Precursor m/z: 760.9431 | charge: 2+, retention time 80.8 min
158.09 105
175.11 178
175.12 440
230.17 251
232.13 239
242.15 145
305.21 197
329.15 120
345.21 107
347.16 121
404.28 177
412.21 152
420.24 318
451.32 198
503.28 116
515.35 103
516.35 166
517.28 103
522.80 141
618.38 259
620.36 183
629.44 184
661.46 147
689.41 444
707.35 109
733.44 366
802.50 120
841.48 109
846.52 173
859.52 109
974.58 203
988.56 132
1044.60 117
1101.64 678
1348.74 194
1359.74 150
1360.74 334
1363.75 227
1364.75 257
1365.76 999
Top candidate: [TMTpro]-DLSLLQIQMR
Match confidence: high
Elemental formula: C60[13C]7H118N16[15N]2O19S
Share of listed intensity explained: 32%
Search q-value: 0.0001
Measured neutral mass: 1519.872 Da
Residues the ladder does not order: I7-M9
Identified fragments:
y1-17	158.09
y1	175.12
tag ion	305.21
b1	420.24
b3	620.36
b4	733.44
b5	846.52
b6	974.58
y8	988.56
y9	1101.64

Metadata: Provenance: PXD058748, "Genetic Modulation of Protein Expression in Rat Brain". Species of origin: Rattus norvegicus. Sample conditions: material: whole brain. Peptides were generated by digestion with trypsin. Mass spectrometer: Orbitrap Fusion. Fragmentation method: HCD.